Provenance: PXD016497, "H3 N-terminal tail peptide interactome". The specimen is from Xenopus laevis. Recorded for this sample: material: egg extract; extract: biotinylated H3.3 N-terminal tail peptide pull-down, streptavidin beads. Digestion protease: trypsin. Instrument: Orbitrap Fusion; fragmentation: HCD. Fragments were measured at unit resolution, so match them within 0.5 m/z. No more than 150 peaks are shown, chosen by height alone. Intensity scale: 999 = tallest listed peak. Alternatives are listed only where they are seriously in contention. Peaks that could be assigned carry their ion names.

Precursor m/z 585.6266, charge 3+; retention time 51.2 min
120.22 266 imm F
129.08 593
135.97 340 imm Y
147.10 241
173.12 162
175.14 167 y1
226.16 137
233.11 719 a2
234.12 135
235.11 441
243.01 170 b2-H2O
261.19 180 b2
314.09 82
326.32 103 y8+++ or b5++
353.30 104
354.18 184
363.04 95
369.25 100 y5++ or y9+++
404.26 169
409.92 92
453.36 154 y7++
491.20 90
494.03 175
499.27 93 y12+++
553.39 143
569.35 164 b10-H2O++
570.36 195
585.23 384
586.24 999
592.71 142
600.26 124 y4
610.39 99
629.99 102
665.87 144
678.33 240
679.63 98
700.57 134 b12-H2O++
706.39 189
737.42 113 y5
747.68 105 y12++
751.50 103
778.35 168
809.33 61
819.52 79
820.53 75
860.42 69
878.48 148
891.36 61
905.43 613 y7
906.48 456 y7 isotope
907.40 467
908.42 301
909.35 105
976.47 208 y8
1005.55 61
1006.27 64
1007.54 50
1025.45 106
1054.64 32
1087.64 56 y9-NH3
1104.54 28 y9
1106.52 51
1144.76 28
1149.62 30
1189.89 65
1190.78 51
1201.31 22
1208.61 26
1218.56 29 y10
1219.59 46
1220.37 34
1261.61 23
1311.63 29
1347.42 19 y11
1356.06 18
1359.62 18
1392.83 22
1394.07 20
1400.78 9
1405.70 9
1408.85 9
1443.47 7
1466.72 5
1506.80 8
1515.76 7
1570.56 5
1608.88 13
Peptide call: FLFENQAPAHVYYR [almost certain, 99%]
PTMs: none
Molecular formula: C84H115N21O21
Intensity explained: 35%
Backbone bonds with an ion: 9 of 13
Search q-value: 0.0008